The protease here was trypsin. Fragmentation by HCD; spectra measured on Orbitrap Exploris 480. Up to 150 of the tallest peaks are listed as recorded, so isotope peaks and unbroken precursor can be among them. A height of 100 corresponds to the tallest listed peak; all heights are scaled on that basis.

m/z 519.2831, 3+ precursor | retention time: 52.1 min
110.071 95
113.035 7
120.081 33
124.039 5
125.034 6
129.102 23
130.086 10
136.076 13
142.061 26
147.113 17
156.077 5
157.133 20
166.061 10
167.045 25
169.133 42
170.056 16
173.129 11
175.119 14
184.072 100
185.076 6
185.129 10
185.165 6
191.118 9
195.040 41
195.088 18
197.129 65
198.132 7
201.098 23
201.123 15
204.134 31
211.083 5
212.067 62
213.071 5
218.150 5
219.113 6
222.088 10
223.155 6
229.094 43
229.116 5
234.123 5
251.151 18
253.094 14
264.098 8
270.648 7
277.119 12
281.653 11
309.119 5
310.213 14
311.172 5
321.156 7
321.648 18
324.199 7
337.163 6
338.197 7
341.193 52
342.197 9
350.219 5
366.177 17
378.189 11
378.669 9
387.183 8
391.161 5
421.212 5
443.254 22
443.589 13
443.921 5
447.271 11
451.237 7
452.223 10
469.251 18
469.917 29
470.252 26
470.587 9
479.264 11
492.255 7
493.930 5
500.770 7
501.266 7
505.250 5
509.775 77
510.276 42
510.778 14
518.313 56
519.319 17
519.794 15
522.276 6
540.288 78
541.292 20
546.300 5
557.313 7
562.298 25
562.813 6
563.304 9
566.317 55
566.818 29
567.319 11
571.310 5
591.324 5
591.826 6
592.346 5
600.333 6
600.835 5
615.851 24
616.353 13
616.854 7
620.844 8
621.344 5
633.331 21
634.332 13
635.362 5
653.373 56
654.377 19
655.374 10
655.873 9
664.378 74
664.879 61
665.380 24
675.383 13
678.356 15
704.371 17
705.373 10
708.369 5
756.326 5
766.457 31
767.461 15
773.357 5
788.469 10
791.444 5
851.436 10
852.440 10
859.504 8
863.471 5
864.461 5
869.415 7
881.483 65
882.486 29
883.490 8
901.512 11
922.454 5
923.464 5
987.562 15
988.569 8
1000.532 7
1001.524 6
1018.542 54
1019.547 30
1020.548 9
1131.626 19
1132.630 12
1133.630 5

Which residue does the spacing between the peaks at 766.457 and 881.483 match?
Taking the difference yields 115.026, in agreement with aspartate (D), residue mass 115.027.

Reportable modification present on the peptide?
Nope.

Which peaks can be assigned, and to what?
m/z 147.11: y1 +K
m/z 204.13: y2 +G
m/z 341.19: y3 +H
m/z 469.25: y4 +Q
m/z 540.29: y5 +A
m/z 270.65: y5 2+
m/z 653.37: y6 +L
m/z 766.46: y7 +L
m/z 881.48: y8 +D
m/z 1018.54: y9 +H
m/z 509.78: y9 2+
m/z 1131.63: y10 +I
m/z 566.32: y10 2+
m/z 615.85: y11 2+ +V
m/z 664.38: y12 2+ +P
m/z 443.25: y12 3+
m/z 229.09: b2 +NN
m/z 129.10: y1-H2O
m/z 130.09: y1-NH3
m/z 452.22: y4-NH3
m/z 863.47: y8-H2O
m/z 864.46: y8-NH3
m/z 1000.53: y9-H2O
m/z 500.77: y9-H2O 2+
m/z 501.27: y9-NH3 2+
m/z 557.31: y10-H2O 2+
m/z 211.08: b2-H2O
m/z 212.07: b2-NH3
m/z 309.12: b3-NH3
m/z 773.36: b7-NH3
m/z 387.18: b7-NH3 2+
m/z 201.10: a2
m/z 157.13: LA-CO internal
m/z 169.13: PV-CO internal
m/z 185.13: LA internal
m/z 195.09: HG internal
m/z 197.13: PV internal
m/z 201.12: DL-CO internal
m/z 223.16: IH-CO internal
m/z 229.12: DL internal
m/z 251.15: IH internal
m/z 253.09: HD internal
m/z 310.21: PVI internal
m/z 311.17: NPV internal
m/z 337.16: AQH internal
m/z 350.22: VIH internal
m/z 366.18: IHD internal
m/z 447.27: PVIH internal
m/z 479.26: IHDL internal
m/z 562.30: PVIHD internal
m/z 675.38: PVIHDL internal
m/z 110.07: immonium H
m/z 198.13: PV internal isotope
m/z 213.07: b2-NH3 isotope
m/z 342.20: y3 isotope
m/z 443.59: y12 3+ isotope
m/z 443.92: y12 3+ 2nd isotope
m/z 510.28: y9 2+ isotope
m/z 510.78: y9 2+ 2nd isotope
m/z 541.29: y5 isotope
m/z 563.30: PVIHD internal isotope
m/z 566.82: y10 2+ isotope
m/z 567.32: y10 2+ 2nd isotope
m/z 616.35: y11 2+ isotope
m/z 616.85: y11 2+ 2nd isotope
m/z 654.38: y6 isotope
m/z 655.37: y6 2nd isotope
m/z 664.88: y12 2+ isotope
m/z 665.38: y12 2+ 2nd isotope
m/z 767.46: y7 isotope
m/z 882.49: y8 isotope
m/z 883.49: y8 2nd isotope
m/z 1019.55: y9 isotope
m/z 1020.55: y9 2nd isotope
m/z 1132.63: y10 isotope
m/z 1133.63: y10 2nd isotope

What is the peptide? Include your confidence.
NNPVIHDLLAQHGK - 0.99